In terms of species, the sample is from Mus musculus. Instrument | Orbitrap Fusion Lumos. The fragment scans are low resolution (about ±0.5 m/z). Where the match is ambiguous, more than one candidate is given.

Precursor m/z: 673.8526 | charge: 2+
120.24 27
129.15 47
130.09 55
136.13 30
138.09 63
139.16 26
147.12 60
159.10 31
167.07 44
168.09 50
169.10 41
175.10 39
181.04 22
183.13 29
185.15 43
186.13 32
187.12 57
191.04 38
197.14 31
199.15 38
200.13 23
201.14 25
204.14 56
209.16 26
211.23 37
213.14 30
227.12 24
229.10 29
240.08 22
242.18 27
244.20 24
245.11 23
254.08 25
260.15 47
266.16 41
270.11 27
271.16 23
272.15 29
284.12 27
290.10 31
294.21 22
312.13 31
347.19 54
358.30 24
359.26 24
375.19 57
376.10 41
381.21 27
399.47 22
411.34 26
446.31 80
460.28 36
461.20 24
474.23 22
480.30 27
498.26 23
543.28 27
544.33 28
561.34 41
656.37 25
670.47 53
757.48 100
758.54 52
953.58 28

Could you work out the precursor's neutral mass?
The neutral mass is 1345.691 Da, from (m/z − 1.00728) × 2.

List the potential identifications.
- EPS(+79.97)PVSPITVLK | 99%

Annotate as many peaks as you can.
147.12 = y1, 260.15 = y2, 359.26 = y3, 460.28 = y4, 670.47 = y6, 757.48 = y7, 953.58 = y9, 227.12 = b2, 129.15 = y1-H2O, 242.18 = y2-H2O, 209.16 = b2-H2O, 199.15 = a2, 758.54 = y7 iso1

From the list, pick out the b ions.
b2.

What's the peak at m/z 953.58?
It is y9 at m/z 953.58: the last 9 residues (PVSPITVLK), charge 1+.

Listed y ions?
y1, y2, y3, y4, y6, y7 and y9.